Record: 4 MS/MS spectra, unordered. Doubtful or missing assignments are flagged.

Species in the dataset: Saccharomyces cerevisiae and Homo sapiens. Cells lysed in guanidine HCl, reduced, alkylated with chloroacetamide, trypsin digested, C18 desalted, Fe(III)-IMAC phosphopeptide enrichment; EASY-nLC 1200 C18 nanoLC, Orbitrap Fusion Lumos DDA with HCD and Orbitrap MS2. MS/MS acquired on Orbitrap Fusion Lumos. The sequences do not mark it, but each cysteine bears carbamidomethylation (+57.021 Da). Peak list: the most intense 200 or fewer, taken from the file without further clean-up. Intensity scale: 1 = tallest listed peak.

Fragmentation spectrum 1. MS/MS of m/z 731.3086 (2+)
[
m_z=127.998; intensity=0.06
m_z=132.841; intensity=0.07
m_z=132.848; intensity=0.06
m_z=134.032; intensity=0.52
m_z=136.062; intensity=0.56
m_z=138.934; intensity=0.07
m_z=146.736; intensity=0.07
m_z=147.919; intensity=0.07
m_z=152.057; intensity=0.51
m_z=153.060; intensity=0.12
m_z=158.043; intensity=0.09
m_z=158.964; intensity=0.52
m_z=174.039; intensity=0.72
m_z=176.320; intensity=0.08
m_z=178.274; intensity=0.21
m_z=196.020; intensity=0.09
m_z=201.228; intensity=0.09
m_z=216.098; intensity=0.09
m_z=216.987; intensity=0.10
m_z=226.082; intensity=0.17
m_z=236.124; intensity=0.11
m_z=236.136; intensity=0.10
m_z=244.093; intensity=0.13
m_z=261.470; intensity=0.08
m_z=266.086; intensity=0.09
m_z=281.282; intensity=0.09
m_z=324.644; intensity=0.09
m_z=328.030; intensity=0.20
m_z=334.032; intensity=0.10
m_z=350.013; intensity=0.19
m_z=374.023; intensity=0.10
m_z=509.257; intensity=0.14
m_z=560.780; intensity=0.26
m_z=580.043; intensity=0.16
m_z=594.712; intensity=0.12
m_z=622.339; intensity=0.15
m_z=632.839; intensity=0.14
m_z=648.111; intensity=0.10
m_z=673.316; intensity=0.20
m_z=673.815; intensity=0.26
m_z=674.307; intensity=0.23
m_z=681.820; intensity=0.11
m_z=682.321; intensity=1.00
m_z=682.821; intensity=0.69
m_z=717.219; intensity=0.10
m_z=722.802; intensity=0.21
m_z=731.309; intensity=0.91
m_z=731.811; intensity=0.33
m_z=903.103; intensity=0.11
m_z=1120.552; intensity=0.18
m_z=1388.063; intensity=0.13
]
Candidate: no peptide assigned

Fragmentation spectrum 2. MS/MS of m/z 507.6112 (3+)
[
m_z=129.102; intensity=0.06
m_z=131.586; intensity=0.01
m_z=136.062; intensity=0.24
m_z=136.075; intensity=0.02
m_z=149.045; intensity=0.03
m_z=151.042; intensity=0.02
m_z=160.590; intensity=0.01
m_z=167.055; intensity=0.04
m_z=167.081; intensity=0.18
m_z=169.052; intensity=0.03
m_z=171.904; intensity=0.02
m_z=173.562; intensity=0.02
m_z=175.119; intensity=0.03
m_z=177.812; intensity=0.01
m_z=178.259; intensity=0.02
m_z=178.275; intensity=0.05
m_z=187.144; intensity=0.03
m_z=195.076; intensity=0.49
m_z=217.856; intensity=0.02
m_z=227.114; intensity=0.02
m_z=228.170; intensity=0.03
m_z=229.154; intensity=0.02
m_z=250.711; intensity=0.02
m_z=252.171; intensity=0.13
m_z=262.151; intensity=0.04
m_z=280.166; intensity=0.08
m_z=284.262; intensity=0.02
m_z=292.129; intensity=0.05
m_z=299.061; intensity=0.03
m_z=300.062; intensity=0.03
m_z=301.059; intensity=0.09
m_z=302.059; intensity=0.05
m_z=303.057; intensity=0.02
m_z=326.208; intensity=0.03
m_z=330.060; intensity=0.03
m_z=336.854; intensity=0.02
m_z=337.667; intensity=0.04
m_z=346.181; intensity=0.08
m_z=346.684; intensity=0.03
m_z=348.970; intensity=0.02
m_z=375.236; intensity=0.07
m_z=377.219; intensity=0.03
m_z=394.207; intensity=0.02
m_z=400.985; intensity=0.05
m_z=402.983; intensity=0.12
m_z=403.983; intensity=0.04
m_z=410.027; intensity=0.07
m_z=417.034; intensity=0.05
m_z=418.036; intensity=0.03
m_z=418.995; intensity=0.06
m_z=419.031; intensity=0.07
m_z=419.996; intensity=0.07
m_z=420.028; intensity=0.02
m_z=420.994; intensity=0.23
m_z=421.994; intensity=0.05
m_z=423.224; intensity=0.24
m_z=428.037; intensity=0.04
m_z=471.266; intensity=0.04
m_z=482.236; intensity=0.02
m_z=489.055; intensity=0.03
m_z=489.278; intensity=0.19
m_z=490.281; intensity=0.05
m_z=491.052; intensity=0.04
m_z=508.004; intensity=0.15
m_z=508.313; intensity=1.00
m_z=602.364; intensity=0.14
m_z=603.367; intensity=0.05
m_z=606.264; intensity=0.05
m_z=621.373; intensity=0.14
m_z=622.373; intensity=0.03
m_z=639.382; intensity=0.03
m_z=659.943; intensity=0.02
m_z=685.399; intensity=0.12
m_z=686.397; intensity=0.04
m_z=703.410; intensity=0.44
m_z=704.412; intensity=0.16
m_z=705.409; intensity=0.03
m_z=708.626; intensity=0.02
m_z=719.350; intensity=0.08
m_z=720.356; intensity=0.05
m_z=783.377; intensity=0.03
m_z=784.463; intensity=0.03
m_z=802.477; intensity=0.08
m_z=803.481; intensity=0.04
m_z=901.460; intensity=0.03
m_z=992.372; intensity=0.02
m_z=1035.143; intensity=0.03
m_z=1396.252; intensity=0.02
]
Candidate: VKS(ph)PNIVTLNISR - secure, 99%
Molecular formula: C63H114N19O22P; Precursor mass error: -0.4 ppm; Explained intensity: 29%
Matched peaks: 703.410 is y6 | 489.278 is y4 | 704.412 is y6 M+1 | 602.364 is y5 | 621.373 is b6-H3PO4 | 685.399 is y6-H2O | 719.350 is b6 | 802.477 is y7 | 375.236 is y3 | 606.264 is b5 | 490.281 is y4 M+1 | 603.367 is y5 M+1 | 720.356 is b6 M+1 | 471.266 is y4-H2O | 686.397 is y6-H2O M+1 | 803.481 is y7 M+1 | 262.151 is y2 | 228.170 is b2 | 705.409 is y6 M+2 | 622.373 is b6-H3PO4 M+1 | 901.460 is b8-H2O | 784.463 is y7-H2O | 175.119 is y1

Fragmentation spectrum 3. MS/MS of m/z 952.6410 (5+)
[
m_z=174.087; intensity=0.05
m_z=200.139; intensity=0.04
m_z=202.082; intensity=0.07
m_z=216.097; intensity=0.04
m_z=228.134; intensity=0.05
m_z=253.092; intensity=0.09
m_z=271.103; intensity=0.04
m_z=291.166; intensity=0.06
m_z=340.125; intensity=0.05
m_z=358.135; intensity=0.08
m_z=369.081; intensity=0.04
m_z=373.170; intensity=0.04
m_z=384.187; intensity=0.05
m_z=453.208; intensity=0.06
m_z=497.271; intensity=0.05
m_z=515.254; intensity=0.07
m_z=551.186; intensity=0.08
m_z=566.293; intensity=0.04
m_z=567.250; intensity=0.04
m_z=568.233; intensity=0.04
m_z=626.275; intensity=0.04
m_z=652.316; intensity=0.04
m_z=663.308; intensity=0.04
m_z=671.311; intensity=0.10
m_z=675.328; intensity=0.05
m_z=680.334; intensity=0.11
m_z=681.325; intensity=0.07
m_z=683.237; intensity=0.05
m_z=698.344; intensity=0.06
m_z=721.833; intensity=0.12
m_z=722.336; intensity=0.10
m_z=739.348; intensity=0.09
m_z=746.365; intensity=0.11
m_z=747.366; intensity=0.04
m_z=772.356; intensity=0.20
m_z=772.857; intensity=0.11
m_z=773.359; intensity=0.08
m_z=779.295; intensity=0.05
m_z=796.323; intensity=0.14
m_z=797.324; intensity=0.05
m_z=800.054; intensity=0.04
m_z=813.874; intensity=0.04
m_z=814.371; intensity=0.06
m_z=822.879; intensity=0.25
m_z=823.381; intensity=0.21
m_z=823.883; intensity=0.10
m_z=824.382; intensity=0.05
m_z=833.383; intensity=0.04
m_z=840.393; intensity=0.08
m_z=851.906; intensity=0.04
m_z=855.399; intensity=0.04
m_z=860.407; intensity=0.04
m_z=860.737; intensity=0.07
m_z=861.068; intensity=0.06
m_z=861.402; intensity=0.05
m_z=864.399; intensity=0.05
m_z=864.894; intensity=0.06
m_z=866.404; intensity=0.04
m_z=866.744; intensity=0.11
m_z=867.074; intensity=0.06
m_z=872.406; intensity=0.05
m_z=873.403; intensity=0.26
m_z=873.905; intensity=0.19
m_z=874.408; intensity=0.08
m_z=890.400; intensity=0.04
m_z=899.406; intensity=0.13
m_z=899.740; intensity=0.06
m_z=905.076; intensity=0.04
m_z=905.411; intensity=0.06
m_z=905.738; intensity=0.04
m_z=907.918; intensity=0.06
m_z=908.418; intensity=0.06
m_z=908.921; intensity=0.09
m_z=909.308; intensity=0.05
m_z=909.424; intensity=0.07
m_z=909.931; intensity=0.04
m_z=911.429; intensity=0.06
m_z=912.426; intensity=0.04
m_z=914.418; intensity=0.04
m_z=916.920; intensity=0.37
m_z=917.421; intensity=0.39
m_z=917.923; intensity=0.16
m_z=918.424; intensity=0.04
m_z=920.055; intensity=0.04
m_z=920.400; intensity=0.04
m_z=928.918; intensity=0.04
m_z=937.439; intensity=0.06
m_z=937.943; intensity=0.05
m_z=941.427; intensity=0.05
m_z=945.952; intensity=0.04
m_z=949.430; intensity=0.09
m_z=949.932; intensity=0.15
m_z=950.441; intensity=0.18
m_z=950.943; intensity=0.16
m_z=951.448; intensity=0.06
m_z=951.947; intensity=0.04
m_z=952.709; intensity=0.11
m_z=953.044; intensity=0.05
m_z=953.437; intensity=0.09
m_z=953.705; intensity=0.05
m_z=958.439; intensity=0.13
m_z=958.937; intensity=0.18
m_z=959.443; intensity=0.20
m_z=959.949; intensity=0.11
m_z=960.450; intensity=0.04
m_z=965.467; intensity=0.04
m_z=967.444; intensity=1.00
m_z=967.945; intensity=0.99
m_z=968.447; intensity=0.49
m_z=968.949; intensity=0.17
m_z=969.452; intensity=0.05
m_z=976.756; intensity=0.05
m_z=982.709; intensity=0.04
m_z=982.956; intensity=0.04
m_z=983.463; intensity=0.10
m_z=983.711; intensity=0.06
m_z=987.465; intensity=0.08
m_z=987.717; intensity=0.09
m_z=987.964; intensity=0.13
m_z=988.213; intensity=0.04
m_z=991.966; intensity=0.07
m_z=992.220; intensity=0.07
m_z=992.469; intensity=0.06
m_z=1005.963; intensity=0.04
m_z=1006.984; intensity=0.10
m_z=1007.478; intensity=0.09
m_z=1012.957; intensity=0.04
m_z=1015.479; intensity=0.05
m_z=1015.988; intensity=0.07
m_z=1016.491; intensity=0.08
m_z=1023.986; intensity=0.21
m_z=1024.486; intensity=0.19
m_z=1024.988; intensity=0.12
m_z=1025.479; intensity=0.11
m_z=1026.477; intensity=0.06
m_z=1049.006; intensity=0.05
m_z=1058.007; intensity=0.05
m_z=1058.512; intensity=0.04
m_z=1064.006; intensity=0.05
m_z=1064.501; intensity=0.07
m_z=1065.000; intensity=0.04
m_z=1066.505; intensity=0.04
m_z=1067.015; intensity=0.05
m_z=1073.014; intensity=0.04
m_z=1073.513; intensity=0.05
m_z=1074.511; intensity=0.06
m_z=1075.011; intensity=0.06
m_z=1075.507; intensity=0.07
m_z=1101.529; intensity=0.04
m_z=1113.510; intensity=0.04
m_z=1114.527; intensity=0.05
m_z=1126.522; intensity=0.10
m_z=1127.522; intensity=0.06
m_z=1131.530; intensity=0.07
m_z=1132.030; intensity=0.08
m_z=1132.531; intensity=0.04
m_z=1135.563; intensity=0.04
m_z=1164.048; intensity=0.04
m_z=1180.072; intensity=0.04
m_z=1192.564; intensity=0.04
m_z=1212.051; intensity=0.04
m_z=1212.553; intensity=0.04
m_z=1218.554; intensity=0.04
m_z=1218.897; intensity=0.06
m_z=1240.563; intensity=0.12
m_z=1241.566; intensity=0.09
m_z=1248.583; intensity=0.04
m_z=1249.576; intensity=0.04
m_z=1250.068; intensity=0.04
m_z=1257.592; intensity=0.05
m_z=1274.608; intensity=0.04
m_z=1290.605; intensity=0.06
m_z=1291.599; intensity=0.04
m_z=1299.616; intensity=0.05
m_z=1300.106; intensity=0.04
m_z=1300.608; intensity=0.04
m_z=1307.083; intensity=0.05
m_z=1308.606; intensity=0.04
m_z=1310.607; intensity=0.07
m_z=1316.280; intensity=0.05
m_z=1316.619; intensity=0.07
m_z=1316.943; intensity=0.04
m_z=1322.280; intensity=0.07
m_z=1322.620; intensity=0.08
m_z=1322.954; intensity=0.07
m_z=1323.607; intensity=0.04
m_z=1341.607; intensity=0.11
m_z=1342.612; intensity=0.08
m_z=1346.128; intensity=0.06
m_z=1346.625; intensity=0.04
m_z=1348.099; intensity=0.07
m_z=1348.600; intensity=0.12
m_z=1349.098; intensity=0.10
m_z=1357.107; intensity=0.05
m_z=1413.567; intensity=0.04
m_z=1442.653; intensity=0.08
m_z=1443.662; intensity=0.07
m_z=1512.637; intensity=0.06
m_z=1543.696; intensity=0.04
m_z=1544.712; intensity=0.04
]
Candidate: NSS(ph)SINLPTLNDSLGHHTTPTTENTITSTTTTTNTNATSHSHGSK - favoured, 65%; alternatively NS(ph)SSINLPTLNDSLGHHTTPTTENTITSTTTTTNTNATSHSHGSK - outside chance, 20%; alternatively NSSS(ph)INLPTLNDSLGHHTTPTTENTITSTTTTTNTNATSHSHGSK - outside chance, 15%
The doubt is over which residue is modified.
Matched peaks (top candidate): 967.444 is y19++ | 967.945 is y19++ M+1 | 968.447 is y19++ M+2 | 917.421 is y18++ M+1 | 916.920 is y18++ | 873.403 is y17++ | 822.879 is y16++ | 1023.986 is y20++ | 823.381 is y16++ M+1 | 959.443 is y19-NH3++ M+1 | 772.356 is y15++ | 873.905 is y17++ M+1 | 1024.486 is y20++ M+1 | 958.937 is y19-NH3++ | 968.949 is y19++ M+3 | 917.923 is y18++ M+2 | 796.323 is b7 | 958.439 is y19-H2O++ | 1024.988 is y20++ M+2 | 1348.600 is b25-H2O++ M+1 | 1240.563 is y12 | 721.833 is y14++ | 1025.479 is y20++ M+3 | 772.857 is y15++ M+1 | 1341.607 is y13 | 959.949 is y19-NH3++ M+2 | 1126.522 is y11 | 1349.098 is b25-H2O++ M+2 | 722.336 is y14++ M+1 | 671.311 is y13++ | 823.883 is y16++ M+2 | 739.348 is y7 | 908.921 is y18-H2O++ M+2 | 1241.566 is y12 M+1 | 1442.653 is y14 | 358.135 is b4-H3PO4 | 840.393 is y8 | 1132.030 is y22++ M+1 | 874.408 is y17++ M+2 | 551.186 is b5-H2O | 1016.491 is y20-NH3++ M+2 | 1342.612 is y13 M+1 | 773.359 is y15++ M+2 | 202.082 is b2 | 515.254 is y5 | 909.424 is y18-H2O++ M+3 | 1348.099 is b25-H2O++ | 1075.507 is y21++ M+2 | 1131.530 is y22++ | 1443.662 is y14 M+1 | 1015.988 is y20-NH3++ M+1 | 864.894 is y17-NH3++ | 905.411 is b25+++ M+1 | 1074.511 is y21++ | 907.918 is y18-H2O++ | 1075.011 is y21++ M+1 | 911.429 is y9 | 908.418 is y18-H2O++ M+1 | 291.166 is y3 | 1127.522 is y11 M+1 | 698.344 is b7-H3PO4 | 814.371 is y16-NH3++ | 824.382 is y16++ M+3 | 1015.479 is y20-NH3++ | 864.399 is y17-H2O++ | 683.237 is b6 | 228.134 is internal IN | 779.295 is b7-NH3 | 797.324 is b7 M+1 | 174.087 is a2 | 1357.107 is b25++ | 1257.592 is b24-H3PO4++ | 833.383 is b23+++ | 271.103 is b3-H3PO4 | 369.081 is b3 | 905.738 is b25+++ M+2 | 652.316 is y6 | 200.139 is internal IN-CO | 1544.712 is y15 M+1 | 373.170 is internal DSLG | 960.450 is y19-NH3++ M+3 | 1543.696 is y15 | 216.097 is internal NT | 912.426 is y43^5 | 918.424 is y18++ M+3 | 1132.531 is y22++ M+2 | 905.076 is b25+++ | 1323.607 is y13-H2O | 813.874 is y16-H2O++

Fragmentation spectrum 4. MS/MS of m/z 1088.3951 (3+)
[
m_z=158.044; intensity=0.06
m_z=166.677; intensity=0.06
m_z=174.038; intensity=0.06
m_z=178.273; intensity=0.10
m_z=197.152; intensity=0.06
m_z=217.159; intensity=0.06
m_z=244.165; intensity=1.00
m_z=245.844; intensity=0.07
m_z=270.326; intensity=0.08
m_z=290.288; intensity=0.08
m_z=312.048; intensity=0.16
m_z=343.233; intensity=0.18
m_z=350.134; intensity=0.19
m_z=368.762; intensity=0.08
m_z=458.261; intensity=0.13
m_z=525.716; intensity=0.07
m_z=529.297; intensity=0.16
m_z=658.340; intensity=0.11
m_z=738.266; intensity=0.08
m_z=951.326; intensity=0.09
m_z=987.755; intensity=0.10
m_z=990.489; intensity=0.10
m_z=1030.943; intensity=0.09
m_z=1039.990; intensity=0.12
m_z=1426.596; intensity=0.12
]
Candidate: none found